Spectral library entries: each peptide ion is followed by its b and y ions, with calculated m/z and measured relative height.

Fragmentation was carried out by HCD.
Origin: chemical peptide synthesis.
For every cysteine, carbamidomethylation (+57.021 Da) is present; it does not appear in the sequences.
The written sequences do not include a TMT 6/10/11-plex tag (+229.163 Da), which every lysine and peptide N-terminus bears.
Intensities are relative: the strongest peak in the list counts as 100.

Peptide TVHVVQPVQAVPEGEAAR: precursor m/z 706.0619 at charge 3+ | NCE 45
BEGIN PEAKS
#1 175.119, 29.0 (y1)
#2 246.156, 3.0 (y2)
#3 284.176, 74.0 (b3(2+))
#4 317.193, 11.0 (y3)
#5 331.218, 28.0 (b1)
#6 333.710, 30.0 (b4(2+))
#7 365.180, 1.0 (y7(2+))
#8 383.245, 8.0 (b5(2+))
#9 430.286, 87.0 (b2)
#10 447.274, 12.0 (b6(2+))
#11 495.800, 1.0 (b7(2+))
#12 503.257, 22.0 (y5)
#13 567.345, 100.0 (b3)
#14 632.300, 6.0 (y6)
#15 666.414, 28.0 (b4)
#16 729.353, 32.0 (y7)
#17 765.482, 14.0 (b5)
#18 828.421, 6.0 (y8)
#19 893.541, 5.0 (b6)
#20 899.458, 8.0 (y9)
#21 1027.517, 6.0 (y10)
#22 1126.585, 2.0 (y11)
#23 1223.638, 7.0 (y12)
END PEAKS

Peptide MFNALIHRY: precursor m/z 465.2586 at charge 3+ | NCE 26
BEGIN PEAKS
#1 238.124, 10.0 (y3(2+))
#2 294.666, 12.0 (y4(2+))
#3 338.182, 6.0 (y2)
#4 351.208, 6.0 (y5(2+))
#5 361.211, 9.0 (b1)
#6 386.727, 3.0 (y6(2+))
#7 475.241, 68.0 (y3)
#8 508.279, 19.0 (b2)
#9 588.325, 100.0 (y4)
#10 622.322, 57.0 (b3)
#11 693.359, 95.0 (b4)
#12 701.409, 26.0 (y5)
#13 772.446, 6.0 (y6)
#14 806.443, 31.0 (b5)
#15 919.527, 4.0 (b6)
END PEAKS

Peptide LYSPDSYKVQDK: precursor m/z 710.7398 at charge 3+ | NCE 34
BEGIN PEAKS
#1 343.254, 51.5 (b1)
#2 376.276, 75.0 (y1)
#3 491.303, 13.2 (y2)
#4 506.318, 33.8 (b2)
#5 538.347, 14.7 (y5(2+))
#6 593.350, 29.4 (b3)
#7 619.361, 23.5 (y3)
#8 619.879, 8.8 (y6(2+))
#9 663.395, 100.0 (y7(2+))
#10 706.895, 29.4 (b8(2+))
#11 718.430, 23.5 (y4)
#12 720.909, 2.9 (y8(2+))
#13 756.429, 11.8 (b9(2+))
#14 769.435, 36.8 (y9(2+))
#15 805.429, 44.1 (b5)
#16 812.951, 26.5 (y10(2+))
#17 820.458, 10.3 (b10(2+))
#18 877.972, 35.3 (b11(2+))
#19 892.461, 2.9 (b6)
#20 894.483, 32.3 (y11(2+))
#21 1055.525, 2.9 (b7)
#22 1075.688, 2.9 (y5)
END PEAKS

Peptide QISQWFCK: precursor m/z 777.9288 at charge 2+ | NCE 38
BEGIN PEAKS
#1 358.229, 100.0 (b1)
#2 376.276, 28.0 (y1)
#3 471.313, 32.0 (b2)
#4 536.306, 34.0 (y2)
#5 558.345, 21.0 (b3)
#6 683.375, 30.0 (y3)
#7 686.403, 29.0 (b4)
#8 869.454, 19.0 (y4)
#9 872.483, 14.0 (b5)
#10 997.513, 6.0 (y5)
#11 1019.551, 6.0 (b6)
#12 1084.545, 16.0 (y6)
#13 1179.582, 3.0 (b7)
#14 1197.629, 11.0 (y7)
END PEAKS

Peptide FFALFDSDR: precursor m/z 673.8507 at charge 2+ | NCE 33
BEGIN PEAKS
#1 175.119, 72.0 (y1)
#2 377.178, 100.0 (y3)
#3 377.239, 29.0 (b1)
#4 524.307, 14.0 (b2)
#5 595.344, 25.0 (b3)
#6 639.273, 9.0 (y5)
#7 708.428, 32.0 (b4)
#8 752.357, 9.0 (y6)
#9 823.394, 12.0 (y7)
#10 855.497, 13.0 (b5)
#11 970.524, 75.0 (b6)
#12 1057.556, 6.0 (b7)
#13 1172.583, 36.0 (b8)
END PEAKS

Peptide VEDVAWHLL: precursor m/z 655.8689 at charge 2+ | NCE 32
BEGIN PEAKS
#1 245.186, 7.0 (y2)
#2 329.239, 3.0 (b1)
#3 382.245, 26.0 (y3)
#4 458.281, 4.0 (b2)
#5 533.780, 100.0 (b7(2+))
#6 568.324, 4.0 (y4)
#7 573.308, 21.0 (b3)
#8 590.322, 29.0 (b8(2+))
#9 639.361, 1.0 (y5)
#10 672.377, 16.0 (b4)
#11 738.430, 2.0 (y6)
#12 743.414, 80.0 (b5)
#13 929.493, 93.0 (b6)
#14 1066.552, 3.0 (b7)
END PEAKS

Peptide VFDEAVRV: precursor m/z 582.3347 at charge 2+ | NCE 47
BEGIN PEAKS
#1 118.086, 2.0 (y1)
#2 274.187, 19.0 (y2)
#3 329.239, 46.0 (b1)
#4 373.256, 4.0 (y3)
#5 444.293, 19.0 (y4)
#6 476.307, 18.0 (b2)
#7 591.334, 100.0 (b3)
#8 688.362, 4.0 (y6)
#9 720.377, 81.0 (b4)
#10 791.414, 37.0 (b5)
#11 835.431, 12.0 (y7)
END PEAKS

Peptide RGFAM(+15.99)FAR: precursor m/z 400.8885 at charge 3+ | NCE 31
BEGIN PEAKS
#1 175.119, 93.9 (y1)
#2 193.639, 26.8 (b1(2+))
#3 197.116, 4.9 (y3(2+))
#4 222.150, 18.3 (b2(2+))
#5 246.156, 39.0 (y2)
#6 270.634, 2.4 (y4(2+))
#7 295.684, 9.8 (b3(2+))
#8 306.152, 2.4 (y5(2+))
#9 331.203, 23.2 (b4(2+))
#10 386.271, 1.2 (b1)
#11 393.224, 100.0 (y3)
#12 404.720, 35.4 (b5(2+))
#13 443.293, 1.2 (b2)
#14 478.255, 26.8 (b6(2+))
#15 513.773, 8.5 (b7(2+))
#16 540.260, 14.6 (y4)
#17 590.361, 3.7 (b3)
#18 611.297, 6.1 (y5)
#19 661.398, 9.8 (b4)
#20 808.434, 6.1 (b5)
END PEAKS

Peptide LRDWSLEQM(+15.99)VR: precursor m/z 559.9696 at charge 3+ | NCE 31
BEGIN PEAKS
#1 175.119, 51.0 (y1)
#2 250.181, 9.0 (b2(2+))
#3 274.187, 12.0 (y2)
#4 307.695, 100.0 (b3(2+))
#5 396.208, 2.0 (y6(2+))
#6 400.734, 9.0 (b4(2+))
#7 421.223, 5.0 (y3)
#8 444.250, 14.0 (b5(2+))
#9 500.793, 24.0 (b6(2+))
#10 549.281, 27.0 (y4)
#11 565.314, 68.0 (b7(2+))
#12 629.343, 74.0 (b8(2+))
#13 678.324, 35.0 (y5)
#14 702.861, 46.0 (b9(2+))
#15 752.395, 21.0 (b10(2+))
#16 791.408, 19.0 (y6)
#17 878.440, 10.0 (y7)
#18 1064.519, 21.0 (y8)
#19 1129.620, 6.0 (b7)
END PEAKS

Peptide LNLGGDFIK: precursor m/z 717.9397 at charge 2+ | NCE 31
BEGIN PEAKS
#1 343.254, 59.0 (b1)
#2 376.276, 49.0 (y1)
#3 457.297, 39.0 (b2)
#4 489.360, 17.0 (y2)
#5 570.381, 36.0 (b3)
#6 627.403, 12.0 (b4)
#7 636.428, 100.0 (y3)
#8 684.424, 7.0 (b5)
#9 751.455, 8.0 (y4)
#10 799.451, 87.0 (b6)
#11 808.477, 15.0 (y5)
#12 865.498, 59.0 (y6)
#13 946.520, 21.0 (b7)
#14 978.582, 23.0 (y7)
#15 1059.604, 34.0 (b8)
#16 1092.625, 56.0 (y8)
END PEAKS

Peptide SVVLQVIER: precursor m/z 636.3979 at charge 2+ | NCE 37
BEGIN PEAKS
#1 175.119, 83.0 (y1)
#2 304.162, 7.0 (y2)
#3 317.202, 26.0 (b1)
#4 416.271, 30.0 (b2)
#5 417.246, 6.0 (y3)
#6 515.339, 60.0 (b3)
#7 628.423, 57.0 (b4)
#8 644.373, 14.0 (y5)
#9 756.482, 100.0 (b5)
#10 757.457, 41.0 (y6)
#11 855.550, 66.0 (b6)
#12 856.525, 44.0 (y7)
#13 955.594, 29.0 (y8)
#14 968.634, 19.0 (b7)
#15 1097.677, 24.0 (b8)
END PEAKS

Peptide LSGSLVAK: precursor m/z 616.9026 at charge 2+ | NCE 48
BEGIN PEAKS
#1 343.254, 53.0 (b1)
#2 376.276, 47.0 (y1)
#3 430.286, 32.0 (b2)
#4 447.313, 43.0 (y2)
#5 487.308, 34.0 (b3)
#6 574.340, 100.0 (b4)
#7 687.424, 35.0 (b5)
#8 746.497, 3.0 (y5)
#9 786.492, 13.0 (b6)
#10 803.519, 3.0 (y6)
#11 857.529, 3.0 (b7)
#12 890.551, 6.0 (y7)
END PEAKS

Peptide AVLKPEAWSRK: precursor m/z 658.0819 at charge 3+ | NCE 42
BEGIN PEAKS
#1 301.207, 64.0 (b1)
#2 376.276, 100.0 (y1)
#3 400.276, 56.0 (b2)
#4 403.248, 4.0 (y4(2+))
#5 435.812, 18.0 (b4(2+))
#6 438.766, 24.0 (y5(2+))
#7 513.360, 28.0 (b3)
#8 548.860, 15.0 (b6(2+))
#9 551.814, 11.0 (y7(2+))
#10 584.379, 13.0 (b7(2+))
#11 619.409, 4.0 (y3)
#12 677.418, 6.0 (b8(2+))
#13 720.934, 4.0 (b9(2+))
#14 730.443, 18.0 (y8(2+))
#15 786.985, 13.0 (y9(2+))
#16 836.519, 11.0 (y10(2+))
#17 870.618, 14.0 (b4)
#18 876.525, 13.0 (y5)
#19 1102.621, 36.0 (y7)
END PEAKS

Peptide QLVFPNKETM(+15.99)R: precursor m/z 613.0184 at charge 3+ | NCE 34
BEGIN PEAKS
#1 120.081, 45.0 (F immonium)
#2 175.119, 67.0 (y1)
#3 212.105, 4.0 (y3(2+))
#4 322.154, 2.0 (y2)
#5 358.229, 89.0 (b1)
#6 423.202, 10.0 (y3)
#7 455.255, 2.0 (y5(2+))
#8 471.313, 81.0 (b2)
#9 512.276, 1.0 (y6(2+))
#10 560.803, 12.0 (y7(2+))
#11 570.381, 100.0 (b3)
#12 634.337, 7.0 (y8(2+))
#13 643.405, 28.0 (b7(2+))
#14 683.871, 6.0 (y9(2+))
#15 707.927, 46.0 (b8(2+))
#16 717.450, 50.0 (b4)
#17 740.413, 8.0 (y10(2+))
#18 758.450, 18.0 (b9(2+))
#19 831.968, 7.0 (b10(2+))
#20 928.545, 3.0 (b6)
#21 1120.598, 2.0 (y7)
END PEAKS